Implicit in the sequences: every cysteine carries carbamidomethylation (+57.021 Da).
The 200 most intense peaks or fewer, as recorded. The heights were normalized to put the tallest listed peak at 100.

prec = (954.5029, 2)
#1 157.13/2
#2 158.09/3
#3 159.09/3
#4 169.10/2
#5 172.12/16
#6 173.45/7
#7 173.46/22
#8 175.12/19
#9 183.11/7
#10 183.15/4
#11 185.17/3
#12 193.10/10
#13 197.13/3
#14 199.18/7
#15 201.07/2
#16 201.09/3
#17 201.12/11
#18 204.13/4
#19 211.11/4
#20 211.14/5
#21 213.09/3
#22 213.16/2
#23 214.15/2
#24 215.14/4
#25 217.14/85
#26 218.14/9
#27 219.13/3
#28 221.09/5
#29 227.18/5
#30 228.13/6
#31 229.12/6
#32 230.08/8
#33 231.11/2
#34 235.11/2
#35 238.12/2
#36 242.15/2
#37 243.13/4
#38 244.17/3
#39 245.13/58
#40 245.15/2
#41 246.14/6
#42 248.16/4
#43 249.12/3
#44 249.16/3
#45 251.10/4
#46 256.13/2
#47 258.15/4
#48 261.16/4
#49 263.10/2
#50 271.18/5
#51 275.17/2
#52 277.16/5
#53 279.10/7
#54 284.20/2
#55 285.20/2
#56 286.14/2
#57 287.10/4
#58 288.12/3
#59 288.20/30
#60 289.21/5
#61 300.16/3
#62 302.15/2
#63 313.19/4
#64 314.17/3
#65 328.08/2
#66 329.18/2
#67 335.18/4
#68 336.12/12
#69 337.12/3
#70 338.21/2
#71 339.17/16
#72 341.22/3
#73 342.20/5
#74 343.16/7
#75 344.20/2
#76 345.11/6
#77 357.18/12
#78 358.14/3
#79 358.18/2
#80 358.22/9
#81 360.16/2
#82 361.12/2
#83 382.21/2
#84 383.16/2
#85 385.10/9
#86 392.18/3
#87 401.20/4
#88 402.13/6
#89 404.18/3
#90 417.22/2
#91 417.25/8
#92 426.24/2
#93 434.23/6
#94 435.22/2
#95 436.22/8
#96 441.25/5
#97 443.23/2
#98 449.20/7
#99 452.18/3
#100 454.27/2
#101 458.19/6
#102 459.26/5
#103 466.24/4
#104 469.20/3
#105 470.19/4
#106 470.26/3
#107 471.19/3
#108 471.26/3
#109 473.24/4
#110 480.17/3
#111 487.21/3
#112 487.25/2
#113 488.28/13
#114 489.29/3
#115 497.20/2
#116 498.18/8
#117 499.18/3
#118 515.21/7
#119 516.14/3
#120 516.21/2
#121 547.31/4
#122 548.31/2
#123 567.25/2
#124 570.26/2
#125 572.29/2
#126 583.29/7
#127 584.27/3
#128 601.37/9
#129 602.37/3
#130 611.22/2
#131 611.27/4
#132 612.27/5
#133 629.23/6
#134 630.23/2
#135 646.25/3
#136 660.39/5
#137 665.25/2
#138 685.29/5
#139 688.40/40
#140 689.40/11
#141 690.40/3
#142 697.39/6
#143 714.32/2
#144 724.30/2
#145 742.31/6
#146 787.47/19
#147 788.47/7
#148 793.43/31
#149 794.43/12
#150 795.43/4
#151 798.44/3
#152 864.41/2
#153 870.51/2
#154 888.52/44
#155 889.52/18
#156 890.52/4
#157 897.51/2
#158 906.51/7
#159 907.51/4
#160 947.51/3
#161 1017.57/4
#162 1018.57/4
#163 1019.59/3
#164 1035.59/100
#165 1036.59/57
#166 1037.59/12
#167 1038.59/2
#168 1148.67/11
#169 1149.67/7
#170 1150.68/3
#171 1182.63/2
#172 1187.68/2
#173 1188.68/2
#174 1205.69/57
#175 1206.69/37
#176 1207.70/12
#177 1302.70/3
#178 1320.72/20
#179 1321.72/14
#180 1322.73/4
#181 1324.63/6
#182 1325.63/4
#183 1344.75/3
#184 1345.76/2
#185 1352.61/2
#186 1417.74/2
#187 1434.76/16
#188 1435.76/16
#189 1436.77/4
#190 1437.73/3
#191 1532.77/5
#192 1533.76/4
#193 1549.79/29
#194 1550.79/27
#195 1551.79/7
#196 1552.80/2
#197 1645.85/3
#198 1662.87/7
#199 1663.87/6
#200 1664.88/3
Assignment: MLIDNDGIFTVSLAELR selected as M+1
ID confidence: 90%
Modified residues: none
Elemental formula: C84H139N21O27S
Observed mass: 1906.991 Da (M+1 peak)
Residues whose order the peaks leave open: M1-L2
Assignments: 158.09 is y1-NH3, 175.12 is y1, 183.11 is int(TV-H2O), 199.18 is int(LI-CO), 201.09 is int(AE), 201.12 is int(TV), 215.14 is int(EL-CO), 217.14 is a2, 218.14 is a2 isotope, 227.18 is int(LI), 230.08 is int(DN), 231.11 is int(FT-H2O), 243.13 is int(EL), 245.13 is b2, 246.14 is b2 isotope, 249.12 is int(FT), 261.16 is int(IF), 271.18 is y2-NH3, 286.14 is int(DGI), 287.10 is int(NDG), 288.20 is y2, 289.21 is y2 isotope, 314.17 is int(LAE), 342.20 is int(LID), 343.16 is int(IDN), 345.11 is int(DND), 358.22 is b3, 401.20 is int(SLAE), 402.13 is int(DNDG), 417.25 is y3, 435.22 is int(FTVS), 458.19 is int(IDND), 471.26 is y4-NH3, 473.24 is b4, 488.28 is y4, 489.29 is y4 isotope, 570.26 is b5-NH3, 601.37 is y5, 602.37 is y5 isotope, 685.29 is b6-NH3, 688.40 is y6, 689.40 is y6 isotope, 690.40 is y6 2nd isotope, 742.31 is b7-NH3, 787.47 is y7, 788.47 is y7 isotope, 870.51 is y8-H2O, 888.52 is y8, 889.52 is y8 isotope, 890.52 is y8 2nd isotope, 1017.57 is y9-H2O, 1018.57 is y9-H2O isotope, 1035.59 is y9, 1036.59 is y9 isotope, 1037.59 is y9 2nd isotope, 1038.59 is y9 3rd isotope, 1148.67 is y10, 1149.67 is y10 isotope, 1150.68 is y10 2nd isotope, 1187.68 is y11-H2O, 1188.68 is y11-H2O isotope, 1205.69 is y11, 1206.69 is y11 isotope, 1207.70 is y11 2nd isotope, 1302.70 is y12-H2O, 1320.72 is y12, 1321.72 is y12 isotope, 1322.73 is y12 2nd isotope, 1417.74 is y13-NH3, 1434.76 is y13, 1435.76 is y13 isotope, 1436.77 is y13 2nd isotope, 1532.77 is y14-NH3, 1533.76 is y14-NH3 isotope, 1549.79 is y14, 1645.85 is y15-NH3, 1662.87 is y15, 1663.87 is y15 isotope, 1664.88 is y15 2nd isotope
Likely co-fragmented peptide: EVQLIDDFSAELLGETK/2 at m/z 953.99, with 229.12 is b2, 248.16 is y2, 357.18 is b3, 434.23 is y4, 470.26 is b4, 547.31 is y5, 660.39 is y6, 947.51 is y9, 1324.63 is y12, 1550.79 is y14

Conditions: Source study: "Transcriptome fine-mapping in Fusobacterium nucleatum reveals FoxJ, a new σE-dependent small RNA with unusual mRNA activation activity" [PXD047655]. Sample organism: Fusobacterium nucleatum subsp. nucleatum ATCC 23726. Recorded for this sample: strain: ATCC 23726; material: cells; genome: NZ_CP028109.1. Protein cleavage by trypsin. MS instrument: Orbitrap Fusion | fragmentation: HCD.